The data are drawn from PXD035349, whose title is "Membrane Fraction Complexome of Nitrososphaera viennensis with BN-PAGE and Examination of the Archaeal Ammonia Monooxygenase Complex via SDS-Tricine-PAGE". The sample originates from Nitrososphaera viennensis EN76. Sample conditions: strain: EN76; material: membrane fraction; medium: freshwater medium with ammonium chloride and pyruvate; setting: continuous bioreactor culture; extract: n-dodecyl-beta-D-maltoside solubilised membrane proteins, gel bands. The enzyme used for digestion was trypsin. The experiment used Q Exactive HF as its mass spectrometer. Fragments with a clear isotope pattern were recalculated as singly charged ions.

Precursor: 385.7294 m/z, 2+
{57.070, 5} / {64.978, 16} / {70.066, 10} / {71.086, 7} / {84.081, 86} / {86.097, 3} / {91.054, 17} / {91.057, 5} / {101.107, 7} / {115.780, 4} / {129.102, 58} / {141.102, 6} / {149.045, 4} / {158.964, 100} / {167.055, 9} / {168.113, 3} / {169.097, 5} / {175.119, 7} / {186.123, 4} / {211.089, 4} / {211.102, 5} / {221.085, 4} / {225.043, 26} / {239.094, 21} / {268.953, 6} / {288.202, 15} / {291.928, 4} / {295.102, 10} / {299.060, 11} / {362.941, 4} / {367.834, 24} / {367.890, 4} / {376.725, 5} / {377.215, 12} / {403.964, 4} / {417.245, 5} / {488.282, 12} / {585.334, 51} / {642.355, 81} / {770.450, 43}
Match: KGPAELR (0.99)
Modified residues: none
Theoretical neutral mass: 769.4446 Da
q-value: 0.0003
Protein's organism: Nitrososphaera viennensis
Measured neutral mass: 769.444 Da
Residues whose order the peaks leave open: none
Marked peaks:
84.081  immonium K-NH3
642.355  y6+
585.334  y5+
770.450  precursor+
288.202  y2+
377.215  precursor-NH3++
488.282  y4+
70.066  immonium P
101.107  a1+
175.119  y1+
376.725  precursor-H2O++
417.245  y3+
169.097  b2-NH3+
186.123  b2+
168.113  b2-H2O+
86.097  immonium L/I